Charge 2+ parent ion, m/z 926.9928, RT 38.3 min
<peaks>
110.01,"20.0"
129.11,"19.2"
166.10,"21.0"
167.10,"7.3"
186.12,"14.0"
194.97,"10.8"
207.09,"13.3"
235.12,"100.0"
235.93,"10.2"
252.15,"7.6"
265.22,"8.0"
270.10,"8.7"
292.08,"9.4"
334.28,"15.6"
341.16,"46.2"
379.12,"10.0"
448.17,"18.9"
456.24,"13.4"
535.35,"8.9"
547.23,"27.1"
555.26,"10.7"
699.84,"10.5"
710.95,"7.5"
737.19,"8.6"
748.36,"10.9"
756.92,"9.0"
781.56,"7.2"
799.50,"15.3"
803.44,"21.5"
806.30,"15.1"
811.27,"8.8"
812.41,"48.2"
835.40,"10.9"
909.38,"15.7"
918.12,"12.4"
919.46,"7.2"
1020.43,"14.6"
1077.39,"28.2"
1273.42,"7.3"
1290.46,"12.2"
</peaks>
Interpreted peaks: -
Suggested sequence: unidentified
Neutral mass: 1851.971 Da

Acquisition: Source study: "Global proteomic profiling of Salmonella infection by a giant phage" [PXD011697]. Biological source: Salmonella phage SPN3US. Conditions of this sample: material: cells; medium: M9CA medium with glucose. Digestion enzyme: trypsin. Spectrometer: Orbitrap Fusion Lumos. MS2 resolution: low (0.5 m/z tolerance).